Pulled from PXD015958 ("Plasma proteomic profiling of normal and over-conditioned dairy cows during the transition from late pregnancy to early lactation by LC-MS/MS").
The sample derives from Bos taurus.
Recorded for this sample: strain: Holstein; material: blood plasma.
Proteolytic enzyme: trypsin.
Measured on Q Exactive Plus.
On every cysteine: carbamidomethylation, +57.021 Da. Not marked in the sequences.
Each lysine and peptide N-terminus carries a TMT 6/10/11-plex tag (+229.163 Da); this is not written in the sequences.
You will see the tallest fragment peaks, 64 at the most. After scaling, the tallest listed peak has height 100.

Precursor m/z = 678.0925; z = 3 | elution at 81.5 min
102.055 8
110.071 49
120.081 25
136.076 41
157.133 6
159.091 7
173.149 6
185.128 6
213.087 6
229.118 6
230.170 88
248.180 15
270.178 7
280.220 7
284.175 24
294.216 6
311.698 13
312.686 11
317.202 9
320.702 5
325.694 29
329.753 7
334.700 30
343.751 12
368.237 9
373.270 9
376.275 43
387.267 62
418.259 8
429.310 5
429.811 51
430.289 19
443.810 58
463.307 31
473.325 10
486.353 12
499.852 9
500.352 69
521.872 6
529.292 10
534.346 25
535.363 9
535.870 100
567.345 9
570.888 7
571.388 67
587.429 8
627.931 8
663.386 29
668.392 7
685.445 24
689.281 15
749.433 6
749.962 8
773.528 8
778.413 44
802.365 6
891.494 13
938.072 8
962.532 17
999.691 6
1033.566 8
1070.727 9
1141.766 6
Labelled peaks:
- 376.28: y1
- 463.31: y2
- 534.35: y3
- 663.39: y4
- 778.41: y5
- 891.49: y6
- 962.53: y7
- 1033.57: y8
- 587.43: b1
- 294.22: b1^2+
- 343.75: b2^2+
- 773.53: b3
- 387.27: b3^2+
- 443.81: b4^2+
- 999.69: b5
- 500.35: b5^2+
- 1070.73: b6
- 535.87: b6^2+
- 1141.77: b7
- 571.39: b7^2+
- 627.93: b8^2+
- 685.45: b9^2+
- 749.96: b10^2+
- 157.13: internal LA-CO
- 185.13: internal LA
- 229.12: internal ID
- 102.06: imm(E)
- 230.17: intact tag
Possible sequences:
- KVSILAAIDEASK: 99%
Mods: only the fixed ones
Chemical formula: C83[13C]12H165N18[15N]3O26
Mass error: +0.4 ppm
Bond coverage: 12 of 12
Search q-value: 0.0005